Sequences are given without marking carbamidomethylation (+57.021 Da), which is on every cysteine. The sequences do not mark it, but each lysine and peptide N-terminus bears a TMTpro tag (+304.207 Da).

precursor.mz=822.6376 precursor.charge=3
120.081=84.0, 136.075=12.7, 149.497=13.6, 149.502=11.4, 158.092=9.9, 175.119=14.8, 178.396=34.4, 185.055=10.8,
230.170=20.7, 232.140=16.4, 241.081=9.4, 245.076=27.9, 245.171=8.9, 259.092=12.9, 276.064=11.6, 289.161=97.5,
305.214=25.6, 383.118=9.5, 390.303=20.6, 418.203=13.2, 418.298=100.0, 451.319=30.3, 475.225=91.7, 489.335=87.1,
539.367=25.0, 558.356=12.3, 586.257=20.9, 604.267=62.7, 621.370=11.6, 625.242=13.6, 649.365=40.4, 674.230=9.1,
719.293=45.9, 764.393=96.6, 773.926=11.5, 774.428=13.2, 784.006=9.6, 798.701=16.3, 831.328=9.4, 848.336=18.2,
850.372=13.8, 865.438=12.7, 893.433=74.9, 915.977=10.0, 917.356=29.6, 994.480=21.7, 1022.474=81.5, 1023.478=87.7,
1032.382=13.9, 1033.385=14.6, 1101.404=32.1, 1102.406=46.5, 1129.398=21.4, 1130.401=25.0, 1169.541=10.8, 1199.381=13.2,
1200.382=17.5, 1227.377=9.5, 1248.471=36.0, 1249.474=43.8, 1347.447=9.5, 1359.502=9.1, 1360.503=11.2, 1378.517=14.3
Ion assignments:
b1 418.298
y3 289.161
b4 764.393
y5 475.225
b6 isotope 1023.478
b2 489.335
immonium F 120.081
b6 1022.474
b5 893.433
y6 604.267
y7 719.293
b3 649.365
y9-H3PO4 917.356
int(DE) 245.076
cleaved tag 305.214
a6 994.480
y6-H2O 586.257
a1 390.303
y8 848.336
y11-H3PO4 isotope 1200.382
y2 232.140
y1 175.119
y10-H3PO4 isotope 1033.385
y10-H3PO4 1032.382
y4 418.203
y11-H3PO4 1199.381
int(EE) 259.092
a5 865.438
int(CD) 276.064
a3 621.370
b7 1169.541
y1-NH3 158.092
int(EE-H2O) 241.081
Sequence: IACDEEFS[Phospho]DS[Phospho]EDEGEGGR
Assignment confidence: firm, 99%
Modified residues: phosphorylation on S8 and phosphorylation on S10 | Formula: C86[13C]7H143N23[15N]2O47P2S | Calculated monoisotopic mass: 2464.8940 Da | Error: -1.2 ppm | Share of listed intensity explained: 70% | Species: Homo sapiens

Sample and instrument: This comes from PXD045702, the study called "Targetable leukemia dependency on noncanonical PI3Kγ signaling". The sample was obtained from Homo sapiens. Digested with trypsin. Spectra from Orbitrap Fusion Lumos, fragmentation method HCD.